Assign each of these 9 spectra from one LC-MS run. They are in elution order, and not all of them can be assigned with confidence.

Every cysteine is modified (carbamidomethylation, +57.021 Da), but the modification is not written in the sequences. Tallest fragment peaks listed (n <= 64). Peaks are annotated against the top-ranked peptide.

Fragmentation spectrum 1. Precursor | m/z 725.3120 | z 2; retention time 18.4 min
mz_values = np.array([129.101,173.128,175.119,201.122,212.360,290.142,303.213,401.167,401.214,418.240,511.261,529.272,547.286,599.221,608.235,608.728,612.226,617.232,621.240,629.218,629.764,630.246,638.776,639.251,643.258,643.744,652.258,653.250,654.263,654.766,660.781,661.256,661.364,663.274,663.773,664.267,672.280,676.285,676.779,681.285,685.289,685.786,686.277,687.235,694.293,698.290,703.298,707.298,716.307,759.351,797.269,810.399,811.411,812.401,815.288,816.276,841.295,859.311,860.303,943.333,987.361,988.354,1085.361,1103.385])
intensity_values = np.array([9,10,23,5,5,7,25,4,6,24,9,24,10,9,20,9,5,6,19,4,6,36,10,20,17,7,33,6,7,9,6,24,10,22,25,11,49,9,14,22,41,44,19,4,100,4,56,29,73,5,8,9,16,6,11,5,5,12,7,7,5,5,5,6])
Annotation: y2 (303.213), y3 (418.240), y4 (547.286), b10(2+) (652.258), y1-H2O (129.101), y3-NH3 (401.214), y4-H2O (529.272), y6-H2O (759.351), b10-H2O(2+) (643.258), b10-NH3(2+) (643.744), precursor-H2O(2+) (716.307)
Candidate sequences:
  ELTYQTEEDRK with a calcium ion in place of two protons (+37.947 Da) (unlocalised) [0.25]
  none of these [0.75]

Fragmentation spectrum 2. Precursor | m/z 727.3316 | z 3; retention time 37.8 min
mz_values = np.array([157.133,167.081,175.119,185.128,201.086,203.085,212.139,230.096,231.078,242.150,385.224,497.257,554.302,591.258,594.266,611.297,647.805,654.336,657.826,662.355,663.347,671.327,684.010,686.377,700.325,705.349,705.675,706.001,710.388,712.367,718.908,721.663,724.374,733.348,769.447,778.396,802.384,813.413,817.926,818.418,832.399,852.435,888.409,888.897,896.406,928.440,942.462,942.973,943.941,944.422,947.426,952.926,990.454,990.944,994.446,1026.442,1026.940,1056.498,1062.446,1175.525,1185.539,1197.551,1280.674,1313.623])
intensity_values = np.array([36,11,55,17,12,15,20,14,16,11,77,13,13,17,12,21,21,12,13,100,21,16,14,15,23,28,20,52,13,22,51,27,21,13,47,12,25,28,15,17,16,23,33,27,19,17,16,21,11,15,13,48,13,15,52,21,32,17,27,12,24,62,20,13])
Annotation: y1 (175.119), y4 (497.257), y5 (611.297), y6 (724.374), y7 (852.435), y13(2+) (802.384), y15(2+) (888.409), y16(2+) (952.926), y17(2+) (1026.442), y5-NH3 (594.266), y16-NH3(2+) (944.422), b2-CH4SO (212.139), b17-H2O(2+) (994.446), precursor-CH4SO(3+) (706.001), precursor-NH3(3+) (721.663), y17(2+) M+1 (1026.940)
Candidate sequences:
  KM[Oxidation]EGDLNEMEIQLNHANR, carrying a sodium ion in place of a proton (+21.982 Da) at an undetermined site [0.85]
  none of these [0.15]

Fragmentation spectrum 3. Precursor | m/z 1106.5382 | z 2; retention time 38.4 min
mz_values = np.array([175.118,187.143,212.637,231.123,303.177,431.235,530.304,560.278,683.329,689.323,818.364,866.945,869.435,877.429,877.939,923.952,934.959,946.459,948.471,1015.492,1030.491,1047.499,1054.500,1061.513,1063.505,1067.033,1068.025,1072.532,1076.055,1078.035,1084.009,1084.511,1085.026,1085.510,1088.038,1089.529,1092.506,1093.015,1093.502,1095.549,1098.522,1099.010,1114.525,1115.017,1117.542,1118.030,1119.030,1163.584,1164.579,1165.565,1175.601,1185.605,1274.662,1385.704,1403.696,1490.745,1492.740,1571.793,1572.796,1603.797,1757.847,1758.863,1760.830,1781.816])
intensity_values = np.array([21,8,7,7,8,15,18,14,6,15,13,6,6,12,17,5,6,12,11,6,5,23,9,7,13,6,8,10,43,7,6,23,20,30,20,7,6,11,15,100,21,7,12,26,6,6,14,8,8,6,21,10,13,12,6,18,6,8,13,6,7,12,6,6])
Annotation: y1 (175.118), y2 (303.177), y3 (431.235), y4 (560.278), y5 (689.323), y6 (818.364), y7 (946.459), y8 (1047.499), y9 (1175.601), y10 (1274.662), y11 (1403.696), y12 (1490.745), y13 (1603.797), y15(2+) (934.959), b10 (1165.565), b15 (1781.816), y8-NH3 (1030.491), y11-H2O (1385.704), a2 (187.143)
Candidate sequences:
  TLEDQLSEVKTKEEEQQR with a sodium ion in place of a proton (+21.982 Da) (unlocalised) [0.90]

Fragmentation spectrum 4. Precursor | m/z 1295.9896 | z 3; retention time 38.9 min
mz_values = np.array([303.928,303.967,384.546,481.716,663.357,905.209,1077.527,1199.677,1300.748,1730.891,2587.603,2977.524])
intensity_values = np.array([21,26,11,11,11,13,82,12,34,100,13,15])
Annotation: y15 (1730.891), b19(2+) (1077.527)
Candidate sequences:
  LFQTEPLCAIQDAEGTIHEVKAACREEIQSNAVR picked at isotope +2 [0.45]
  PGLECYIQFLDLVAEYEITPDENLGAKGKEIMTK picked at isotope +1 [0.10]
  none of these [0.45]
The fragments do not clearly separate these candidates.

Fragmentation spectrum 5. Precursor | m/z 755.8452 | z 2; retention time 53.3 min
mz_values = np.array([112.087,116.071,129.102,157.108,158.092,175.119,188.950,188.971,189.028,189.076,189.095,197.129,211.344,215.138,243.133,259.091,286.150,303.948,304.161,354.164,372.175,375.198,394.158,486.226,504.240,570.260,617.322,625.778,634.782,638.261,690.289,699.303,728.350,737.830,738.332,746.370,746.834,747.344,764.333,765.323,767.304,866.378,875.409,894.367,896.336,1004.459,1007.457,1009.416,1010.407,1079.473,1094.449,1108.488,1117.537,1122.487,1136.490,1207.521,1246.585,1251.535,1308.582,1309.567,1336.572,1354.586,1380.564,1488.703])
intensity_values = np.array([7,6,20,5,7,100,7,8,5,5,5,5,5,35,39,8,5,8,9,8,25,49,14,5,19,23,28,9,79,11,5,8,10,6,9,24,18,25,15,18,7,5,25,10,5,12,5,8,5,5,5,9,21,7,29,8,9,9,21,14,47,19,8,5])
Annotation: y1 (175.119), y2 (304.161), y3 (375.198), y4 (504.240), y5 (617.322), y6 (746.370), y7 (875.409), y8 (1004.459), y9 (1117.537), y10(2+) (634.782), y11(2+) (699.303), b2 (243.133), b3 (394.158), b6 (765.323), b7 (894.367), b8 (1007.457), b9 (1136.490), b10 (1207.521), b11 (1336.572), y1-H2O (157.108), y1-NH3 (158.092), y2-H2O (286.150), y4-H2O (486.226), y6-H2O (728.350), y10-NH3 (1251.535), y10-H2O(2+) (625.778), y11-NH3 (1380.564), a2 (215.138), a7 (866.378), a11 (1308.582), precursor-H2O(2+) (746.834), internal EE (259.091), internal LEE-H2O (354.164), internal LEE (372.175), immonium R-NH3 (112.087)
Candidate sequences:
  IEELEEEIEAER plus a sodium ion in place of a proton (+21.982 Da), site not determined [0.45]
  IEELEEELEAER, carrying a sodium ion in place of a proton (+21.982 Da) at an undetermined site [0.45]
These differ only by I and L, which have the same mass.

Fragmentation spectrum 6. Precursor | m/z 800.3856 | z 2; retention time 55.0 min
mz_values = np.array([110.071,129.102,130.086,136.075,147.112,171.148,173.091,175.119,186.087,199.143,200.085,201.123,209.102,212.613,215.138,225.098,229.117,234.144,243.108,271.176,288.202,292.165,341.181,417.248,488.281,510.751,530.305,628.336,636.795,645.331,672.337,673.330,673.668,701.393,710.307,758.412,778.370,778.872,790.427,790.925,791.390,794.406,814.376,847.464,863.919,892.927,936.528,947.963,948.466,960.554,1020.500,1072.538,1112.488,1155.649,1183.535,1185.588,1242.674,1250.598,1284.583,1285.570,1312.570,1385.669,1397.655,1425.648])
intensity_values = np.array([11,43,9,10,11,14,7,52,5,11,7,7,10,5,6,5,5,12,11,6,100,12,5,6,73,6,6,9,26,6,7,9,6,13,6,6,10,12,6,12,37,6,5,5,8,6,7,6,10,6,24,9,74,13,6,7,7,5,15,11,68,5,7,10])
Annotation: -
Candidate sequences: no reliable match

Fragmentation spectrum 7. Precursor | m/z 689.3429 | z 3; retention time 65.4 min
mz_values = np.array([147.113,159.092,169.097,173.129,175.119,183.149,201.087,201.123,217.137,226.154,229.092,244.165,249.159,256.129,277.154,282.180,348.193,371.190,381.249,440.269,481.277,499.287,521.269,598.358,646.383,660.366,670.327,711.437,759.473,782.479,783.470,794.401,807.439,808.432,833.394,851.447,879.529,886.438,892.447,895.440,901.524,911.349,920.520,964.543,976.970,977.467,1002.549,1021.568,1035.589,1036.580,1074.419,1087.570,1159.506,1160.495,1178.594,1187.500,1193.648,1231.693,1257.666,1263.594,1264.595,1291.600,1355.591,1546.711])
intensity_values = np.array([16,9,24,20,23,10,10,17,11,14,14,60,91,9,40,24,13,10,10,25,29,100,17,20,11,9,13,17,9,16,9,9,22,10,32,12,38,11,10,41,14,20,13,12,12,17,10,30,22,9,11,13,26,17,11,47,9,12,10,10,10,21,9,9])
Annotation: -
Candidate sequences: none found

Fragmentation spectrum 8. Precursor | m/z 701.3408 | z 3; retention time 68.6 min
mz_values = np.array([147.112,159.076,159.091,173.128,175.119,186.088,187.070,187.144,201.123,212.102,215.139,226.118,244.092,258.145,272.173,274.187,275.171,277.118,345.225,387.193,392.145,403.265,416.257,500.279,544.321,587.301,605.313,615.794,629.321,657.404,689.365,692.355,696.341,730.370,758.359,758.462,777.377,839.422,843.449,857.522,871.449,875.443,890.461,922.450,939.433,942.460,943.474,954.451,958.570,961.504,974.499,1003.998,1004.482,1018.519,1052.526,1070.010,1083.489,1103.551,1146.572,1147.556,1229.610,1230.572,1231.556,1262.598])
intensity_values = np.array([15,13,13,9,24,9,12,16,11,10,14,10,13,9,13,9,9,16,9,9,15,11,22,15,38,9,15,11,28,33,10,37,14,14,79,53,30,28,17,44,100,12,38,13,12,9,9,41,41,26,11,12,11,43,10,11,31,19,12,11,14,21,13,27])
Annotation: y1 (147.112), y2 (275.171), y3 (403.265), y5 (605.313), y6 (692.355), y7 (839.422), y8 (954.451), y9 (1083.489), y10 (1230.572), y10(2+) (615.794), b3 (387.193), b4 (500.279), b5 (629.321), b6 (758.359), b7 (871.449), b8 (1018.519), b9 (1147.556), b10 (1262.598), y2-NH3 (258.145), a6 (730.370), a7 (843.449), internal FE (277.118), internal FED (392.145)
Candidate sequences:
  RTEIEEIFEDFSSDKQK picked at isotope +1 [0.99]

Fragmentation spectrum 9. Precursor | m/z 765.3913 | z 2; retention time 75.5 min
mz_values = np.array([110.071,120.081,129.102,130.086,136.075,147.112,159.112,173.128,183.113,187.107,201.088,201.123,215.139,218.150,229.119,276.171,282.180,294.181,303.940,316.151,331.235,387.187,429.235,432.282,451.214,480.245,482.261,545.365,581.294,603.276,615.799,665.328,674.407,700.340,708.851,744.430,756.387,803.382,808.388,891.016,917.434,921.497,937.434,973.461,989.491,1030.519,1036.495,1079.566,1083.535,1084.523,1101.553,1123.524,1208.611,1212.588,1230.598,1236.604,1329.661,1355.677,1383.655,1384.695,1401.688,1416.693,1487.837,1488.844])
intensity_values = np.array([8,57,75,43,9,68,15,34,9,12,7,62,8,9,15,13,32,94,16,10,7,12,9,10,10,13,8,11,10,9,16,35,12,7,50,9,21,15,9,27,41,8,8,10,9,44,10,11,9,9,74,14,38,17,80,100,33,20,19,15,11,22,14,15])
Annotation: y1 (147.112), y2 (294.181), y5 (603.276), y7 (803.382), y8 (917.434), y9 (1030.519), y10 (1101.553), y11 (1230.598), y11(2+) (615.799), y12 (1329.661), y12(2+) (665.328), y13 (1416.693), y13(2+) (708.851), b2 (201.123), b4 (429.235), b12 (1236.604), b13 (1383.655), y1-H2O (129.102), y1-NH3 (130.086), y2-H2O (276.171), y10-H2O (1083.535), y10-NH3 (1084.523), y11-H2O (1212.588), y13-NH3(2+) (700.340), b2-H2O (183.113), b3-H2O (282.180), b5-H2O (482.261), a2 (173.128), a12 (1208.611), a13 (1355.677), precursor-H2O(2+) (756.387), internal SV-CO (159.112), internal SV (187.107), internal EA (201.088), internal LT (215.139), internal VE (229.119), internal SVE (316.151), internal SVEA (387.187), immonium F (120.081)
Candidate sequences:
  LSVEALNSLTGEFK, carrying a sodium ion in place of a proton (+21.982 Da) at an undetermined site [0.90]

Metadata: The sample is from Mus musculus. Enzymatic digestion was performed using trypsin. The fragmentation method was HCD, and the measurements were made on Q Exactive HF.